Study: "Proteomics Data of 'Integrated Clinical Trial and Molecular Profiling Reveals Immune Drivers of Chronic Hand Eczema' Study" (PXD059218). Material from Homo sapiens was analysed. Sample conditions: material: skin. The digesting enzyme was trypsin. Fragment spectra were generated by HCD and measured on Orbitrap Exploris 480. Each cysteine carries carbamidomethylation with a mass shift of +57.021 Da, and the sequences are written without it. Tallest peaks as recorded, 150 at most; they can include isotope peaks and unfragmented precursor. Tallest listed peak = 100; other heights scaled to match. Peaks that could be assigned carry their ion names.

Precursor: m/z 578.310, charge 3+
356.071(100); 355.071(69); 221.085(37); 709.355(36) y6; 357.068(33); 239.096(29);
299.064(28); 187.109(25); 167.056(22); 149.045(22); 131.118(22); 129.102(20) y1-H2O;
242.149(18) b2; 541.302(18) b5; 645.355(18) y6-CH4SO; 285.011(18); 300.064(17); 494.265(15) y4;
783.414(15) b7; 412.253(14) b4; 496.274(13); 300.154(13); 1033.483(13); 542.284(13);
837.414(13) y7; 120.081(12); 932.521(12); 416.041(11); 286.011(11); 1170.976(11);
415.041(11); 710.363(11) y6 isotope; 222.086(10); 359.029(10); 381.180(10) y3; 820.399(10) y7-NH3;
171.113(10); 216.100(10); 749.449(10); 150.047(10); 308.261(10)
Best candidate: LQGLEIELQSQLSM[Oxidation]K
Confidence: 50%
Competing matches: IQGLEIELQSQLSM[Oxidation]K (confidence 50%)
Measured neutral mass: 1731.908 Da